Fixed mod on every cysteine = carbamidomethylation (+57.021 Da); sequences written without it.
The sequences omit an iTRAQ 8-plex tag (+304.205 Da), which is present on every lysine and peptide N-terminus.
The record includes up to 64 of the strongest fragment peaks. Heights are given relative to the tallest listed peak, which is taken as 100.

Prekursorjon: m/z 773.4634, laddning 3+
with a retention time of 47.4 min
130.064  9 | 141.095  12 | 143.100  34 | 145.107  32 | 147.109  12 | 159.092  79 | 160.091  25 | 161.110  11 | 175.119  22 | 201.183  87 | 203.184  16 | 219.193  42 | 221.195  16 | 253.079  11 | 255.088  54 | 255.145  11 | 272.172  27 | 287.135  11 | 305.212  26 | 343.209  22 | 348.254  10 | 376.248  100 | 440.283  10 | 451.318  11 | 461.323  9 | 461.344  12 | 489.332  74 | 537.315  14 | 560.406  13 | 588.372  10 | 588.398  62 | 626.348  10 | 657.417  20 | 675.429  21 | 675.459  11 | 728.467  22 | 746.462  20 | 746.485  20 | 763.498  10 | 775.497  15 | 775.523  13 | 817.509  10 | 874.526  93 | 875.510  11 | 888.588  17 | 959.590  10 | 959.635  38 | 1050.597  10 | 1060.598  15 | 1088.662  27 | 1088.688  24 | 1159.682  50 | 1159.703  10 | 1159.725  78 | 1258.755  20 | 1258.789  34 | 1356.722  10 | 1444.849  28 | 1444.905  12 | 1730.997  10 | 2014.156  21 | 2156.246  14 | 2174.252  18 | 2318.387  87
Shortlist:
- ALVSAQWVAEALKAPR - 0.99
Mods: only the fixed ones
Theoretical neutral mass: 2317.3732 Da
Error: -2.1 ppm
Matched intensity: 53%
Bonds covered: 15 of 15
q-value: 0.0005
From protein: 3-mercaptopyruvate sulfurtransferase (Mpst, Q99J99)
Residues: 9-24
Taxon: Mus musculus
Observed mass: 2317.368 Da
Residues whose order the peaks leave open: none
Peak annotations: 159.092 = imm(W); 175.119 = y(1); 255.145 = y(2)-NH3; 272.172 = y(2); 287.135 = int(SAQ); 305.212 = cleaved tag; 343.209 = y(3); 348.254 = a(1); 376.248 = b(1); 461.344 = a(2); 489.332 = b(2); 560.406 = a(3); 588.398 = b(3); 657.417 = b(4)-H2O; 675.429 = b(4); 728.467 = b(5)-H2O; 746.462 = b(5); 775.497 = y(4); 874.526 = b(6); 888.588 = y(5); 959.635 = y(6); 1060.598 = b(7); 1088.662 = y(7); 1159.682 = b(8); 1159.703 = y(8); 1258.789 = y(9); 1444.849 = y(10); 1730.997 = y(13)

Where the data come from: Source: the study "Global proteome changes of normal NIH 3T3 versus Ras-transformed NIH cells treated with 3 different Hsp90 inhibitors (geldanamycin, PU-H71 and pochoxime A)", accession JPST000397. Organism: Mus musculus. Cell pellets after 24 h inhibitor or DMSO treatment; tryptic digestion, iTRAQ 8-plex labelling, peptide fractionation, LC-MS/MS on TripleTOF 5600, quantification with ProteinPilot. Sample details: material: cultured fibroblast cells; time: 24 h treatment; medium: DMEM with 10% fetal bovine serum; mixed in run: normal NIH-3T3 and Ras-transformed NIH-3T3 cells treated with vehicle (DMSO), geldanamycin, PU-H71 or pochoxime A. Proteins were proteolysed with trypsin. Measured on TripleTOF 5600.